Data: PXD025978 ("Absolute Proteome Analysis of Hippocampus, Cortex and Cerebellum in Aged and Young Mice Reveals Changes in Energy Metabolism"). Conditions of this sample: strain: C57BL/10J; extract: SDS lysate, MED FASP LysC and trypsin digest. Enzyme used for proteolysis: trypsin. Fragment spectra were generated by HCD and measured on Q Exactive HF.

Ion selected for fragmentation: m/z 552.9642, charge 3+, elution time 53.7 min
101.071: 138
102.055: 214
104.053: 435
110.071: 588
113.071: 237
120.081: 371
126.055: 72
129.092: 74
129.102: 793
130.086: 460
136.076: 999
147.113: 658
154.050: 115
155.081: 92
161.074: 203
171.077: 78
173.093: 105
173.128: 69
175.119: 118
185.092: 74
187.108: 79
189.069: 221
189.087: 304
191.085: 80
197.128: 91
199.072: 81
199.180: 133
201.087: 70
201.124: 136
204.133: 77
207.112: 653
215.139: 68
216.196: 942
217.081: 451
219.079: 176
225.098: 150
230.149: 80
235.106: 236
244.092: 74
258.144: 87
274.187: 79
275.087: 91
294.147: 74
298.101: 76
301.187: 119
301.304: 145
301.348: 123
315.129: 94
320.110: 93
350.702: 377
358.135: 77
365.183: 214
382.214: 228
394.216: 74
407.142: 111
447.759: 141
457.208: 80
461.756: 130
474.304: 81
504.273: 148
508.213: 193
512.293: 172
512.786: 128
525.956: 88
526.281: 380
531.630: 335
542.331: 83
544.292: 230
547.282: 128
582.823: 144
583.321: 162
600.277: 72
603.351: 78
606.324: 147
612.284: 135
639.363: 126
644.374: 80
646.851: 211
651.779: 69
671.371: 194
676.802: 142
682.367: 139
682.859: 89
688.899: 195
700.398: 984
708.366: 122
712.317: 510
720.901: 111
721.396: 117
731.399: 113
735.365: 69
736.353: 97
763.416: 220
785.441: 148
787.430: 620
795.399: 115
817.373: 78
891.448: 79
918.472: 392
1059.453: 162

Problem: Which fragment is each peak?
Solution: 101.07 = Q immonium | 102.06 = E immonium | 104.05 = M immonium | 110.07 = H immonium | 129.10 = y1-H2O | 130.09 = y1-NH3 | 147.11 = y1 | 189.09 = a2 | 199.07 = b2-H2O | 217.08 = b2 | 230.15 = y2-CH4SO | 294.15 = y2 | 301.19 = y3-CH4SO | 365.18 = y3 | 461.76 = b8²⁺ | 526.28 = b9²⁺ | 531.63 = parent-CH4SO³⁺ | 542.33 = y5-CH4SO | 547.28 = parent-NH3³⁺ | 582.82 = b10²⁺ | 583.32 = b10²⁺ M+1 | 606.32 = y5 | 639.36 = y11-CH4SO²⁺ | 646.85 = b11²⁺ | 671.37 = y11²⁺ | 682.37 = b12²⁺ | 688.90 = y12-CH4SO²⁺ | 720.90 = y12²⁺ | 735.37 = y6 | 785.44 = b7

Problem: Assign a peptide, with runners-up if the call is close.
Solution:
1. SEVLRVTHELQAM(+15.99)K, probability 0.99
Probably co-isolated: GMMSPVTEVR (2+), giving 175.12 = y1 | 189.07 = b2 | 274.19 = y2 | 320.11 = b3 | 407.14 = b4 | 504.27 = y4 | 700.40 = y6 | 787.43 = y7 | 918.47 = y8